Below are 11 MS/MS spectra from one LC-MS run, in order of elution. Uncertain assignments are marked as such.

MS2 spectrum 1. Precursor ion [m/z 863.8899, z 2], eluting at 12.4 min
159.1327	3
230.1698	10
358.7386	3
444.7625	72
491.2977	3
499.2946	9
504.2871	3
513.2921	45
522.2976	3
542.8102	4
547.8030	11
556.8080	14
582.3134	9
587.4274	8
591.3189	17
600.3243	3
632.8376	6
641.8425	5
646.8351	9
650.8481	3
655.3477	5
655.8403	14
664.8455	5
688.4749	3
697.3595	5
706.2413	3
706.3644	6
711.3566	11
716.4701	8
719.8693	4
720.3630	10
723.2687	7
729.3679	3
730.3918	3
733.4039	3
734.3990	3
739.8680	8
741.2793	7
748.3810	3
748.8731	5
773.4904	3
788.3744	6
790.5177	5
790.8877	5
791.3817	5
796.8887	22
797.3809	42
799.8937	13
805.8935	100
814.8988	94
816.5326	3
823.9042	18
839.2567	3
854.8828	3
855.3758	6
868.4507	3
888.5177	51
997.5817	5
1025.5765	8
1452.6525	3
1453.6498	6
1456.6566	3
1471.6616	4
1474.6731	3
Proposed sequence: [+229.1629]-K[+229.1629]EGDHSS[+79.9663]QEGD (85%); else [+229.1629]-K[+229.1629]EGDHS[+79.9663]SQEGD (10%)
Fragment ions, taking the likeliest candidate: y7 839.2567 | b1 587.4274 | b2 716.4701 | b3 773.4904 | b4 888.5177 | b5 1025.5765 | b5^2 513.2921 | b6^2 556.8080 | y7-98 741.2793 | b5-18^2 504.2871 | b6-18^2 547.8030 | b7-98^2 591.3189 | b8-98^2 655.3477 | b9-98^2 719.8693 | b10-98^2 748.3810 | a2 688.4749 | a5 997.5817 | precursor-98^2 814.8988 | precursor-18^2 854.8828 | precursor-17^2 855.3758 | intact tag 230.1698

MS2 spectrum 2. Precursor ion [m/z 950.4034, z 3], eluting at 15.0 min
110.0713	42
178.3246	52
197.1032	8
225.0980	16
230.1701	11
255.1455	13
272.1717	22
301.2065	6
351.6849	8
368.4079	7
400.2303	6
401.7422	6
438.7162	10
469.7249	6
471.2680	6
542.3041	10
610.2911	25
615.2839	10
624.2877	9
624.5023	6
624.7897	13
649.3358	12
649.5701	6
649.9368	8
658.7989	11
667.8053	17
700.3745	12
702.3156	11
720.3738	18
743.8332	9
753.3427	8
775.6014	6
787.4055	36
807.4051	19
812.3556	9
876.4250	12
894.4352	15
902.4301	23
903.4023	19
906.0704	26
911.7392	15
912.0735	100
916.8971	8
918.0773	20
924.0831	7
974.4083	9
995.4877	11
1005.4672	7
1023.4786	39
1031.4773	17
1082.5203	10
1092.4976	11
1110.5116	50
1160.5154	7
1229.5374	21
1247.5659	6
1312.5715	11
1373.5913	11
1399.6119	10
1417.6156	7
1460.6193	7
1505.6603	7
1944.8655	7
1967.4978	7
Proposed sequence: [+229.1629]-ASSSSASSQ[+0.9840]S[+79.9663]HSSTSEEDSSAAAQPR (90%)
Fragment ions: y2 272.1717 | y3 400.2303 | y4 471.2680 | y5 542.3041 | y7 700.3745 | y8 787.4055 | y9 902.4301 | y10 1031.4773 | y11 1160.5154 | b1 301.2065 | b5 649.3358 | b6 720.3738 | b7 807.4051 | b8 894.4352 | b9 1023.4786 | y2-17 255.1455 | y14-18 1417.6156 | b8-18 876.4250 | b9-18 1005.4672 | b10-98 1092.4976 | b11-98^2 615.2839 | b12-98^2 658.7989 | b13-98^2 702.3156 | a9 995.4877 | internal HS-28 197.1032 | internal HS 225.0980 | imm H 110.0713 | intact tag 230.1701

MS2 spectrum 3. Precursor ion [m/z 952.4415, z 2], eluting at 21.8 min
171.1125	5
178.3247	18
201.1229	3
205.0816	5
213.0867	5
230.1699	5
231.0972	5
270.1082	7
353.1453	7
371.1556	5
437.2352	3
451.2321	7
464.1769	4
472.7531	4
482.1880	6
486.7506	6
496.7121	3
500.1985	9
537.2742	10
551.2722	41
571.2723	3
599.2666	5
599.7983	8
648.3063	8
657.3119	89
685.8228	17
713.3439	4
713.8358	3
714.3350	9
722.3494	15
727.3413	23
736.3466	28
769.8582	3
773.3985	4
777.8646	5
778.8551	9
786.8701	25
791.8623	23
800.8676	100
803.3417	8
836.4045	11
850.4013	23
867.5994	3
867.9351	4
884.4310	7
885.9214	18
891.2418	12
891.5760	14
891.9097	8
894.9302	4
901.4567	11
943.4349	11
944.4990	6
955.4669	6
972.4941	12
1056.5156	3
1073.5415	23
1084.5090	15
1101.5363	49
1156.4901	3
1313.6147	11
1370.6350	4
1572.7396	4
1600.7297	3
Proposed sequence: no reliable match

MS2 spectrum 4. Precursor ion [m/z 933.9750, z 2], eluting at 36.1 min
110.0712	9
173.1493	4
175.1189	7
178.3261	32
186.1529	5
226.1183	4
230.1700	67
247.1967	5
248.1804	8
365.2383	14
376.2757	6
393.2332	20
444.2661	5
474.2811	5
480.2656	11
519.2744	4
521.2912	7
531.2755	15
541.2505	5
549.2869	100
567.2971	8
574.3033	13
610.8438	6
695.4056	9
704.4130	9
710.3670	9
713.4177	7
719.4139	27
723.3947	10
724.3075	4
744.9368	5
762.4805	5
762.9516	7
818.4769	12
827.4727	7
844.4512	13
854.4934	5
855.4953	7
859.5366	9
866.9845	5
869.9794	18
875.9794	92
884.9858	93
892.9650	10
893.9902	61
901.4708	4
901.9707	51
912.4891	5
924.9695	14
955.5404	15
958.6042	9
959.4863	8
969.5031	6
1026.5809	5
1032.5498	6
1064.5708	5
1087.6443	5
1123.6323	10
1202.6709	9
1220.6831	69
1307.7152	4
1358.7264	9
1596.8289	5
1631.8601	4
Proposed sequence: [+229.1629]-YSS[+79.9663]PPAHVK[+229.1629]VED (99%)
Fragment ions: y4 719.4139 | y5 818.4769 | y6 955.5404 | y7 1026.5809 | y8 1123.6323 | y9 1220.6831 | y9^2 610.8438 | b1 393.2332 | b2 480.2656 | y9-18 1202.6709 | b3-98 549.2869 | b9-98^2 704.4130 | a1 365.2383 | precursor-98^2 884.9858 | precursor-18^2 924.9695 | internal PAHVK[+229.1629] 762.4805 | internal PPAHVK[+229.1629] 859.5366 | imm H 110.0712 | intact tag 230.1700

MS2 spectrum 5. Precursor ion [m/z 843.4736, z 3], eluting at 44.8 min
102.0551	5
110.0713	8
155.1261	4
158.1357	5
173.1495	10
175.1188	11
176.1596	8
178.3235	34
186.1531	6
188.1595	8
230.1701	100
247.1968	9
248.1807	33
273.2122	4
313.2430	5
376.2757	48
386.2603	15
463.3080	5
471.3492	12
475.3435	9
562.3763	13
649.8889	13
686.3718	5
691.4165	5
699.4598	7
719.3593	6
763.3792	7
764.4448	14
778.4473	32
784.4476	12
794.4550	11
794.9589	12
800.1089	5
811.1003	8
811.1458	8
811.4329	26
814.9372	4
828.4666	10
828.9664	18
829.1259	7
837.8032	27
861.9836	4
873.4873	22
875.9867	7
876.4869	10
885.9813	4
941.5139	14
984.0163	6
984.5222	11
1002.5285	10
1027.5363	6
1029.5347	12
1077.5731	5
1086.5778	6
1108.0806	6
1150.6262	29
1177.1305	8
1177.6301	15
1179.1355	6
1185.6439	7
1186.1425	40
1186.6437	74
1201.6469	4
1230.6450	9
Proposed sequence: LK[+229.1629]GTEDEVEK[+229.1629]YSESVK[+229.1629] (99%)
Fragment ions: y1 376.2757 | y2 475.3435 | y3 562.3763 | y4 691.4165 | y5 778.4473 | y6 941.5139 | y7^2 649.8889 | y10^2 828.4666 | y11^2 885.9813 | y14^2 1029.5347 | b2 471.3492 | b6 873.4873 | b7 1002.5285 | b9 1230.6450 | b10^2 794.4550 | b11^2 875.9867 | b13^2 984.0163 | b14^2 1027.5363 | b7-18 984.5222 | precursor-17^3 837.8032 | imm E 102.0551 | intact tag 230.1701 | b10^2 M+1 794.9589 | y10^2 M+1 828.9664 | b11^2 M+1 876.4869

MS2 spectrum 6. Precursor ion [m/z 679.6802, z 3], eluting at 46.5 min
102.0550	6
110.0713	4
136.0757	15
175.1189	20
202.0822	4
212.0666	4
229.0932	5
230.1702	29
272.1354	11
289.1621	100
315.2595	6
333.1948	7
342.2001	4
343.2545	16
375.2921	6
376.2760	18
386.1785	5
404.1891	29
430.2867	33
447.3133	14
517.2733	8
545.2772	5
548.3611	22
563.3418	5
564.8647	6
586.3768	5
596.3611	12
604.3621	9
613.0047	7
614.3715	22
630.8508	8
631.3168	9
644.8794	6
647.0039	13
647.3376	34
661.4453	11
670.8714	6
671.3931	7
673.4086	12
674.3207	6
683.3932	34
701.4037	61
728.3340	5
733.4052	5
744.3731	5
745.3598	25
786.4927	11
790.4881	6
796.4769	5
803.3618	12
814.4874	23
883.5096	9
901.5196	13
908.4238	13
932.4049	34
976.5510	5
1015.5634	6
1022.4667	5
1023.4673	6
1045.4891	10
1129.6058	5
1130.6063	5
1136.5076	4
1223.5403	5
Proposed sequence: [+229.1629]-ISPSSLSNNYNNIN[+0.9840]NR (99%)
Fragment ions: y1 175.1189 | y2 289.1621 | y3 404.1891 | y4 517.2733 | y5 631.3168 | y6 745.3598 | y7 908.4238 | y8 1022.4667 | y9 1136.5076 | y10 1223.5403 | b1 343.2545 | b2 430.2867 | b4 614.3715 | b5 701.4037 | b6 814.4874 | b7 901.5196 | b8 1015.5634 | b9 1129.6058 | y2-17 272.1354 | y3-18 386.1785 | y6-17 728.3340 | b4-18 596.3611 | b5-18 683.3932 | b6-18 796.4769 | b7-18 883.5096 | a1 315.2595 | a4 586.3768 | a5 673.4086 | a6 786.4927 | internal SN 202.0822 | internal NN 229.0932 | imm Y 136.0757 | intact tag 230.1702 | y8 M+1 1023.4673 | b9 M+1 1130.6063

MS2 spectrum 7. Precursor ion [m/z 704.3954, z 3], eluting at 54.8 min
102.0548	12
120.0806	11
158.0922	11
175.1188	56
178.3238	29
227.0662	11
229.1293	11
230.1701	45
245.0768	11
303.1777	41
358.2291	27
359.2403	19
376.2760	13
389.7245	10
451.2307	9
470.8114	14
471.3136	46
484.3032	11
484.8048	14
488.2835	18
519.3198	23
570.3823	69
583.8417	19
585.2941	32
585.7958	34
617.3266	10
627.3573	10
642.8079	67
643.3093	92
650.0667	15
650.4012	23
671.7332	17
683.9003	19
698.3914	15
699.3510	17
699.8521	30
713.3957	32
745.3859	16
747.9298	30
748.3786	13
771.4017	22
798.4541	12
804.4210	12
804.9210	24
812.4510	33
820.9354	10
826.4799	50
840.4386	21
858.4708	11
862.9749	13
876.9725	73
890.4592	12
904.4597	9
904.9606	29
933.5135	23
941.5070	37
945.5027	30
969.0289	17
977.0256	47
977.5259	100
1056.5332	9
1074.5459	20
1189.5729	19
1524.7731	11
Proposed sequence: [+229.1629]-QLVPVRDQ[+0.9840]SLQEELAR (99%)
Fragment ions: y1 175.1188 | y3 359.2403 | y4 488.2835 | y5 617.3266 | y6 745.3859 | y7 858.4708 | y8 945.5027 | y9 1074.5459 | y10 1189.5729 | y13^2 771.4017 | y14^2 820.9354 | b1 358.2291 | b2 471.3136 | b3 570.3823 | b7^2 519.3198 | b8^2 583.8417 | b9^2 627.3573 | b10^2 683.9003 | b11^2 747.9298 | b12^2 812.4510 | b13^2 876.9725 | b14^2 933.5135 | b15^2 969.0289 | y1-17 158.0922 | y2-17 229.1293 | y9-18 1056.5332 | y13-17 1524.7731 | precursor-18^3 698.3914 | internal DQ[+0.9840] 245.0768 | imm E 102.0548 | intact tag 230.1701

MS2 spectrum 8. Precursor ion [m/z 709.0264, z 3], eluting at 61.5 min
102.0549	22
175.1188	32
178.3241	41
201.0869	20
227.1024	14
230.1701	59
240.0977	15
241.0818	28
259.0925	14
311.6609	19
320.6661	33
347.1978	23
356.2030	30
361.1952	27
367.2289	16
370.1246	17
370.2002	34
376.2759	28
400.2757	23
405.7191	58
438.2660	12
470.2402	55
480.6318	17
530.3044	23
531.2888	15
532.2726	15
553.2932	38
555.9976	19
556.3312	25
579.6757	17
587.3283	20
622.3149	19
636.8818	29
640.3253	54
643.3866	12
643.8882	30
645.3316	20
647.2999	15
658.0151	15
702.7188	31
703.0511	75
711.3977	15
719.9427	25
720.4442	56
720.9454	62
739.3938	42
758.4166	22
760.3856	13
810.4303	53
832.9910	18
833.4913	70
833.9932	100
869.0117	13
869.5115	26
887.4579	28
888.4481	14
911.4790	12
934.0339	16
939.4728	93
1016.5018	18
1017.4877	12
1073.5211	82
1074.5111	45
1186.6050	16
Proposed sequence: [+229.1629]-HADSVAELGEQ[+0.9840]IDNLQR (90%)
Fragment ions: y1 175.1188 | y4 530.3044 | y5 645.3316 | y6 758.4166 | y7 887.4579 | y8 1016.5018 | y9 1073.5211 | y10 1186.6050 | b1 367.2289 | b2 438.2660 | b3 553.2932 | b4 640.3253 | b4^2 320.6661 | b5 739.3938 | b5^2 370.2002 | b6 810.4303 | b6^2 405.7191 | b7 939.4728 | b7^2 470.2402 | b4-18 622.3149 | b4-18^2 311.6609 | b5-18^2 361.1952 | a5 711.3977 | a7 911.4790 | internal AE 201.0869 | internal EQ[+0.9840]-18 241.0818 | internal EQ[+0.9840] 259.0925 | imm E 102.0549 | intact tag 230.1701

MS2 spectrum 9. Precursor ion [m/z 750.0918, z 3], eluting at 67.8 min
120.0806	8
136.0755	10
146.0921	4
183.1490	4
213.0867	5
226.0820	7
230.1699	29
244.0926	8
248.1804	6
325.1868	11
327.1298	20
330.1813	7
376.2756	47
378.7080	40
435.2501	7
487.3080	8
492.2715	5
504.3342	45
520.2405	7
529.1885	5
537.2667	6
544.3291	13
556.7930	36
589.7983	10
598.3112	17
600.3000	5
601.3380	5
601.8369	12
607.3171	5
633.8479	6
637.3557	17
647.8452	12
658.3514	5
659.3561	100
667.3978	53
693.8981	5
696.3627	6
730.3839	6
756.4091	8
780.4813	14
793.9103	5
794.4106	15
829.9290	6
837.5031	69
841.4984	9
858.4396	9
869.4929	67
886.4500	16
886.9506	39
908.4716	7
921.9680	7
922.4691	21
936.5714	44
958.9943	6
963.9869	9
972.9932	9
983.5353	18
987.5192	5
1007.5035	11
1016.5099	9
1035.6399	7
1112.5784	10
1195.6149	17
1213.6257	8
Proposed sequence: [+229.1629]-NK[+72.0211]DPLNETVVGLYQK[+229.1629] (75%); else other (25%)
Fragment ions: y1 376.2756 | y2 504.3342 | y3 667.3978 | y4 780.4813 | y5 837.5031 | y6 936.5714 | y7 1035.6399 | b2 544.3291 | b3 659.3561 | b3^2 330.1813 | b4 756.4091 | b4^2 378.7080 | b5 869.4929 | b5^2 435.2501 | b6 983.5353 | b6^2 492.2715 | b7 1112.5784 | b7^2 556.7930 | b8 1213.6257 | b8^2 607.3171 | y2-17 487.3080 | b8-18 1195.6149 | b8-18^2 598.3112 | b9-18^2 647.8452 | a5 841.4984 | internal DP 213.0867 | internal NE-18 226.0820 | internal NE 244.0926 | internal PLN 325.1868 | imm Y 136.0755 | intact tag 230.1699

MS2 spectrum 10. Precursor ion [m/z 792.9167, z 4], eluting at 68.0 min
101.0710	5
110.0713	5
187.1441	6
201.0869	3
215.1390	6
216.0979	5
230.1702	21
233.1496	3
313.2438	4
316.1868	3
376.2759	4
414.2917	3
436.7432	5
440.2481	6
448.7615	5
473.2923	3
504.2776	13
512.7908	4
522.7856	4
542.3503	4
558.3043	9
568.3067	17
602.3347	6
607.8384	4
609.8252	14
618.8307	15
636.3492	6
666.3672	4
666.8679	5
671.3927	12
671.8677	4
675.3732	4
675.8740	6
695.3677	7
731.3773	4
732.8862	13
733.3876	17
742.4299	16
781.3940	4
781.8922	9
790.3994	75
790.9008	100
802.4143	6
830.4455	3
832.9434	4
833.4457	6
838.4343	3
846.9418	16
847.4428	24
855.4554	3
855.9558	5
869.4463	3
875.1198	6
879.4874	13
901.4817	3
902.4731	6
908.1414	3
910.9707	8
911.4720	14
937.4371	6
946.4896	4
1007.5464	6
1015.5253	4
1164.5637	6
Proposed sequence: [+229.1629]-ALQEAHQQTLDDLQAEEDK[+229.1629]VNTLT (99%)
Fragment ions: y2 233.1496 | b2 414.2917 | b3 542.3503 | b4 671.3927 | b5 742.4299 | b6 879.4874 | b6^2 440.2481 | b7 1007.5464 | b7^2 504.2776 | b8^2 568.3067 | b9^2 618.8307 | b10^2 675.3732 | b11^2 732.8862 | b12^2 790.3994 | b13^2 846.9418 | b14^2 910.9707 | b15^2 946.4896 | y2-18 215.1390 | y3-18 316.1868 | b9-18^2 609.8252 | b10-18^2 666.3672 | b12-18^2 781.3940 | b12-17^2 781.8922 | b13-17^2 838.4343 | internal EA 201.0869 | internal NT 216.0979 | internal DK[+229.1629] 473.2923 | internal EDK[+229.1629] 602.3347 | internal EEDK[+229.1629] 731.3773 | imm Q 101.0710 | imm H 110.0713 | intact tag 230.1702 | b10-18^2 M+1 666.8679 | b10^2 M+1 675.8740 | b11^2 M+1 733.3876 | b12^2 M+1 790.9008 | b13^2 M+1 847.4428 | b14^2 M+1 911.4720

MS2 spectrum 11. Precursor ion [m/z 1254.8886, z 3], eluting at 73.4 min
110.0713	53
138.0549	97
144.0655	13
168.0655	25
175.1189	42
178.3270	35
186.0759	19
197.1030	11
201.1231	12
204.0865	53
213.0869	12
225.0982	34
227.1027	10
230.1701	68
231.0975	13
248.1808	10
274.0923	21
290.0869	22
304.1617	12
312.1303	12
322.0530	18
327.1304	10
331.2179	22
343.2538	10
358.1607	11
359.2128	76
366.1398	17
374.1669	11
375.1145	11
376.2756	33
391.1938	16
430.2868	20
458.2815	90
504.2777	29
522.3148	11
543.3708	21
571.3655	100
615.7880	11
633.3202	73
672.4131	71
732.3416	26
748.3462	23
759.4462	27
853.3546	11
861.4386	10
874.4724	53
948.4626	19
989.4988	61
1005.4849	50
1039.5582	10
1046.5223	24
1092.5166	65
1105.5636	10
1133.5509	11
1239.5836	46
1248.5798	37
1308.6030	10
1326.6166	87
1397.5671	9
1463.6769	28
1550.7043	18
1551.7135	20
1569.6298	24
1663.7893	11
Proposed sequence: [+229.1629]-EVITSDDGSDC[+45.9877]GDATELDISHSFSGSLDELSER isolated at M+1 (99%)
Fragment ions: y1 175.1189 | y2 304.1617 | y3 391.1938 | y4 504.2777 | y5 633.3202 | y6 748.3462 | y7 861.4386 | y8 948.4626 | y9 1005.4849 | y10 1092.5166 | y11 1239.5836 | y12 1326.6166 | y13 1463.6769 | y13^2 732.3416 | y14 1550.7043 | y15 1663.7893 | b1 359.2128 | b2 458.2815 | b3 571.3655 | b4 672.4131 | b5 759.4462 | b6 874.4724 | b7 989.4988 | b8 1046.5223 | b9 1133.5509 | b10 1248.5798 | b11 1397.5671 | b13 1569.6298 | y3-17 374.1669 | y12-18 1308.6030 | a1 331.2179 | a2 430.2868 | a3 543.3708 | a9 1105.5636 | internal SH-28 197.1030 | internal IS 201.1231 | internal TE-18 213.0869 | internal SH 225.0982 | internal TE 231.0975 | internal SHS 312.1303 | internal DC[+45.9877]G 322.0530 | internal ELD 358.1607 | internal SDDG 375.1145 | imm H 110.0713 | intact tag 230.1701 | y14 M+1 1551.7135

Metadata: Organism: Mus musculus. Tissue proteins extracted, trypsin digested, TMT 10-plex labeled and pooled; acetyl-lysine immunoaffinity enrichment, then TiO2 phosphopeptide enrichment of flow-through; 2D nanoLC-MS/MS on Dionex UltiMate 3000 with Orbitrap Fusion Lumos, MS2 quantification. Experimental condition: strain: C57BL/6J; material: quadriceps muscle; extract: TiO2 phosphopeptide enrichment (acetyl-lysine flow-through); sex: male; mixed groups: young, aged, aged + Corylin, pooled reference. Enzyme used for proteolysis: trypsin. The measurements were made on Orbitrap Fusion Lumos.